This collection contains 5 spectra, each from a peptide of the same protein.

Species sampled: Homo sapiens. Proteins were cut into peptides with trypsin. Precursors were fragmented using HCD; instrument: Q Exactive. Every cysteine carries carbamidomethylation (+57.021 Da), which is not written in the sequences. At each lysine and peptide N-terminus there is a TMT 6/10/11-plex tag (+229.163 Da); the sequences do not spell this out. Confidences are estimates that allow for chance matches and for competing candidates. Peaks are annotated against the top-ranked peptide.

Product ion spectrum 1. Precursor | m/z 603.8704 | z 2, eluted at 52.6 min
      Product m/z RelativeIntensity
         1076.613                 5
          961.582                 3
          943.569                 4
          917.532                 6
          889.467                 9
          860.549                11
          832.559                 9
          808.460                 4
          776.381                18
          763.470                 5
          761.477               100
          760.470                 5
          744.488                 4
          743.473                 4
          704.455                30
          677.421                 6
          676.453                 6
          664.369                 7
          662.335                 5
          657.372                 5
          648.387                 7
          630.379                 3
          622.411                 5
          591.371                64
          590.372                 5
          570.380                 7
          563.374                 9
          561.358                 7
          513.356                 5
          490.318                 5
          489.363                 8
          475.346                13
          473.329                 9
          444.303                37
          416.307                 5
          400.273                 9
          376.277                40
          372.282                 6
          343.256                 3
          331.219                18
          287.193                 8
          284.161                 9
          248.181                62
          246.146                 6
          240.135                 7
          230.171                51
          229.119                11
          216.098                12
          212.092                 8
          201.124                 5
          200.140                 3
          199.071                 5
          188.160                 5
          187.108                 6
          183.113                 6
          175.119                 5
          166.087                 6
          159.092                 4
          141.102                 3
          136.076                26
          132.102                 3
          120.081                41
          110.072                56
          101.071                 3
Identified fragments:
m/z 132.102: y1
m/z 246.146: y2
m/z 331.219: b1
m/z 444.303: b2
m/z 591.371: b3
m/z 704.455: b4
m/z 761.477: b5
m/z 860.549: b6
m/z 229.119: y2-NH3
m/z 743.473: b5-H2O
m/z 416.307: a2
m/z 563.374: a3
m/z 183.113: internal-VT-H2O
m/z 201.124: internal-VT
m/z 216.098: internal-TN
m/z 120.081: F immonium
m/z 230.171: tag ion
Top candidate: TLFLGVTNL, confident

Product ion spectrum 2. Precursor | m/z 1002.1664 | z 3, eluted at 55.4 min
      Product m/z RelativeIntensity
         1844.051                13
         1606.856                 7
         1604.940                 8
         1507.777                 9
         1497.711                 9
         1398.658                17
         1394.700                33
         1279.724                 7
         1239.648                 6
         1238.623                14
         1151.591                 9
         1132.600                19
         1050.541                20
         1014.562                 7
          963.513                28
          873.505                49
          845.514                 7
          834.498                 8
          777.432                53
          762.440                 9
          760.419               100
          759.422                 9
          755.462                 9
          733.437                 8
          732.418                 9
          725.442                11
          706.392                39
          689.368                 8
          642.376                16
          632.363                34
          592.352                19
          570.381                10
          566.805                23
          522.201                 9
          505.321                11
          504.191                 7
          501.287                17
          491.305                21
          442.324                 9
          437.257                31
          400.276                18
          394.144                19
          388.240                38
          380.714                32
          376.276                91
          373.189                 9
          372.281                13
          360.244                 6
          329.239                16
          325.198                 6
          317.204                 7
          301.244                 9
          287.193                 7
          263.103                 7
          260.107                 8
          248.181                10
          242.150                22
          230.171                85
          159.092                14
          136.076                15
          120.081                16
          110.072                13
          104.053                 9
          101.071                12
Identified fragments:
m/z 376.276: y1
m/z 491.305: y2
m/z 592.352: y3
m/z 706.392: y4
m/z 777.432: y5
m/z 963.513: y6
m/z 1050.541: y7
m/z 1151.591: y8
m/z 1238.623: y9
m/z 1398.658: y10
m/z 1497.711: y11
m/z 317.204: b1
m/z 388.240: b2
m/z 632.363: b4
m/z 760.419: b5
m/z 873.505: b6
m/z 1132.600: b8
m/z 1394.700: b10
m/z 1507.777: b11
m/z 1606.856: b12
m/z 689.368: y4-NH3
m/z 759.422: y5-H2O
m/z 360.244: a2
m/z 845.514: a6
m/z 242.150: internal-QL
m/z 260.107: internal-QM
m/z 263.103: internal-FD
m/z 373.189: internal-PFQ
m/z 394.144: internal-MFD
m/z 522.201: internal-QMFD
m/z 101.071: Q immonium
m/z 104.053: M immonium
m/z 120.081: F immonium
m/z 159.092: W immonium
m/z 230.171: tag ion
Top candidate: SAPFQLQMFDIVCSTSWANTDK, confident

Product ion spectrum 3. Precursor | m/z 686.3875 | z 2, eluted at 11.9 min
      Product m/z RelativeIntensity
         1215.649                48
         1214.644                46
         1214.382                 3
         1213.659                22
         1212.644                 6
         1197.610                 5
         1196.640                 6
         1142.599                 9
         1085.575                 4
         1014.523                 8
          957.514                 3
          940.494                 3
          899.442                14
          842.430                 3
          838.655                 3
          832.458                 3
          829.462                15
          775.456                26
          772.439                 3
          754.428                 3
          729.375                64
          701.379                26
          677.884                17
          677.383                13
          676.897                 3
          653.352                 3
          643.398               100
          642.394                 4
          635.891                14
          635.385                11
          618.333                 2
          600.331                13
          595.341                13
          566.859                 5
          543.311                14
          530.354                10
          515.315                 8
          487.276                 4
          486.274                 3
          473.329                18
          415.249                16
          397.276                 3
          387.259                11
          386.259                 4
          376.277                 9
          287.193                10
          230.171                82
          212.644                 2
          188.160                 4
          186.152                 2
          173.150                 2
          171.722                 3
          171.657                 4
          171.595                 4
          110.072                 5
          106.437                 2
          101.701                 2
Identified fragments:
m/z 376.277: y1
m/z 473.329: y2
m/z 530.354: y3
m/z 643.398: y4
m/z 772.439: y5
m/z 829.462: y6
m/z 957.514: y7
m/z 1085.575: y8
m/z 287.193: b1
m/z 415.249: b2
m/z 543.311: b3
m/z 600.331: b4
m/z 729.375: b5
m/z 842.430: b6
m/z 899.442: b7
m/z 754.428: y5-H2O
m/z 940.494: y7-NH3
m/z 387.259: a2
m/z 515.315: a3
m/z 701.379: a5
m/z 677.383: parent-H2O^2+
m/z 677.884: parent-NH3^2+
m/z 230.171: tag ion
Top candidate: GQQGEP(ox)GPK, fairly confident

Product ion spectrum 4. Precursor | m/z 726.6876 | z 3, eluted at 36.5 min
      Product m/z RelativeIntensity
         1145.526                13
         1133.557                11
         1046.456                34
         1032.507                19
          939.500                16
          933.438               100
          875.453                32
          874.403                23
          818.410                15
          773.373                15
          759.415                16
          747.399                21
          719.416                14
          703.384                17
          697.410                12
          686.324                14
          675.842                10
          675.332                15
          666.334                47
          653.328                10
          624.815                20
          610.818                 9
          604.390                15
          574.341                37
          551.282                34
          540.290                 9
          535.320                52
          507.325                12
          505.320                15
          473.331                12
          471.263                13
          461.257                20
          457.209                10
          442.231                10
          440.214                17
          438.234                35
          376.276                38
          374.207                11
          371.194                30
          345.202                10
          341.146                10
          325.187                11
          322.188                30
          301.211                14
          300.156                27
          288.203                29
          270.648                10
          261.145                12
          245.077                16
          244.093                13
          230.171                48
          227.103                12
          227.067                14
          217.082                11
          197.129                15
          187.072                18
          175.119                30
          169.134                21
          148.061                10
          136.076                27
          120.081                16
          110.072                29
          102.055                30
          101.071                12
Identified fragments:
m/z 148.061: y1
m/z 261.145: y2
m/z 301.211: b1
m/z 535.320: b3
m/z 747.399: b5
m/z 374.207: b5^2+
m/z 875.453: b6
m/z 438.234: b6^2+
m/z 551.282: b8^2+
m/z 624.815: b9^2+
m/z 666.334: b10-H2O^2+
m/z 507.325: a3
m/z 325.187: internal-PVQ
m/z 341.146: internal-PDQ
m/z 440.214: internal-PVQD
m/z 101.071: Q immonium
m/z 102.055: E immonium
m/z 110.072: H immonium
m/z 120.081: F immonium
m/z 230.171: tag ion
Top candidate: APHPDQPEFTPVQDELE, confident

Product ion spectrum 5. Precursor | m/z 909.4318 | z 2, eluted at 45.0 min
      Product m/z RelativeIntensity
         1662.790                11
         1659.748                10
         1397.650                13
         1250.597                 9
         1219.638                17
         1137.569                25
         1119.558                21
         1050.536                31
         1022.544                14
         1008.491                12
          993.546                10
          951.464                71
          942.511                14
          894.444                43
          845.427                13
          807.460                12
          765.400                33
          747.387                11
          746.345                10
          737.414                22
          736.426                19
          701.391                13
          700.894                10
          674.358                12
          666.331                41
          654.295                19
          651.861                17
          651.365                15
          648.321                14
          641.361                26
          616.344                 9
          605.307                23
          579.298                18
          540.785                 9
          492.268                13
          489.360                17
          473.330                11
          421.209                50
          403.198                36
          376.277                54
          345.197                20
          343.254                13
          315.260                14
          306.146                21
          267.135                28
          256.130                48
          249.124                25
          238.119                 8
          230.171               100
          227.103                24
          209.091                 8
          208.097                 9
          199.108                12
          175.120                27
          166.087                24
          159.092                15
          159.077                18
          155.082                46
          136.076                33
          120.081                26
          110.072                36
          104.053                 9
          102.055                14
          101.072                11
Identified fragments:
m/z 166.087: y1
m/z 267.135: y2
m/z 421.209: y4
m/z 345.197: b1
m/z 492.268: b2
m/z 579.298: b3
m/z 666.331: b4
m/z 765.400: b5
m/z 894.444: b6
m/z 951.464: b7
m/z 1050.536: b8
m/z 1137.569: b9
m/z 1397.650: b11
m/z 249.124: y2-H2O
m/z 306.146: y3-H2O
m/z 403.198: y4-H2O
m/z 648.321: b4-H2O
m/z 747.387: b5-H2O
m/z 1119.558: b9-H2O
m/z 1250.597: b10-H2O
m/z 1022.544: a8
m/z 155.082: internal-PG
m/z 159.077: internal-GT
m/z 199.108: internal-EP-CO
m/z 209.091: internal-EP-H2O
m/z 227.103: internal-EP
m/z 238.119: internal-PGT-H2O
m/z 256.130: internal-PGT
m/z 102.055: E immonium
m/z 104.053: M immonium
m/z 120.081: F immonium
m/z 230.171: tag ion
Top candidate: DFSSVEGVSMEPGTF, confident

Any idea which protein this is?
Collagen alpha-1(XIV) chain (COL14A1, Q05707).